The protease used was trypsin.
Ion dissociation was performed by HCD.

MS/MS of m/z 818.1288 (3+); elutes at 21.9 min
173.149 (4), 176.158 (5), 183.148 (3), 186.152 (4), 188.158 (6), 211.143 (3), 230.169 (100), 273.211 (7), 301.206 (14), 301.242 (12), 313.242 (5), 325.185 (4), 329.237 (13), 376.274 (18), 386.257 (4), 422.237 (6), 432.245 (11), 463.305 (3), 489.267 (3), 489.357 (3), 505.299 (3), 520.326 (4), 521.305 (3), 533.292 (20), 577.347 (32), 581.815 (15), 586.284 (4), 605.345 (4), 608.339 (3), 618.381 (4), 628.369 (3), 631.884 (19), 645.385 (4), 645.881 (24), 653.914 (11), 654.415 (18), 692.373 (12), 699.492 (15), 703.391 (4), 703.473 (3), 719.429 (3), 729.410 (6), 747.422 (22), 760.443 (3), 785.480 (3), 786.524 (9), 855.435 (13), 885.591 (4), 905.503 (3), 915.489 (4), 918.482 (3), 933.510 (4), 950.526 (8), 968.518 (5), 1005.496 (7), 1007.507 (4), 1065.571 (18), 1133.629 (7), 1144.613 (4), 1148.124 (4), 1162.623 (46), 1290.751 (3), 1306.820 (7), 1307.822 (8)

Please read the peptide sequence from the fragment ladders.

Taking the precursor at m/z 818.1288 with its charge of 3+, we get a neutral mass of 2451.365 Da.

The y-ion series, read from the C-terminus, with a start of 19.018 (water plus a proton):
y1 376.274: +357.256 = K(+229.16)
y2 463.305: +87.031 = S
y3 520.326: +57.021 = G
y4 577.347: +57.021 = G
y5 692.373: +115.026 = D
y6 855.435: +163.062 = Y
y7 968.518: +113.083 = L/I
y8 1065.571: +97.053 = P
y9 1162.623: +97.052 = P
What remains between the final y ion and the whole peptide (MH+)? 1289.75 = residues not identified by this step

Series: b; read from: N-terminus; start: a proton (1.007):
b1 301.206: +300.199 = A with the terminal +229.16
b2 432.245: +131.039 = M
b3 533.292: +101.047 = T
b5 747.422: +214.130 = a gap that fits L/I + T (order open)
b7 1290.751: +543.329 = a gap that fits K(+229.16) + W (order open)

Partial sequence: [TMT6plex]-AMT{214.130}{543.329}PPLYDGGSK[TMT6plex]. Read L as L or I.

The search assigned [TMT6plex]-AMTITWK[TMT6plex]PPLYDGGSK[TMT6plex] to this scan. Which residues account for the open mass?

IT weighs 214.132, for the gap of 214.130.
WK[TMT6plex] weighs 543.337, for the gap of 543.329.
The peptide's calculated mass is 2451.380 Da.

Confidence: 99%
Assigned peaks:
m/z 183.148: int PL-CO
m/z 211.143: int PL
m/z 230.169: intact tag
m/z 273.211: a1
m/z 301.206: b1
m/z 376.274: y1
m/z 432.245: b2
m/z 463.305: y2
m/z 505.299: a3
m/z 520.326: y3
m/z 533.292: b3
m/z 577.347: y4
m/z 581.815: y9²⁺
m/z 586.284: int PPLYD
m/z 628.369: b4-H2O
m/z 645.385: int TWK[TMT6plex]
m/z 645.881: b7²⁺
m/z 692.373: y5
m/z 719.429: a5
m/z 729.410: b5-H2O
m/z 747.422: b5
m/z 760.443: y10²⁺
m/z 855.435: y6
m/z 915.489: b6-H2O
m/z 968.518: y7
m/z 1065.571: y8
m/z 1144.613: y9-H2O
m/z 1162.623: y9
m/z 1290.751: b7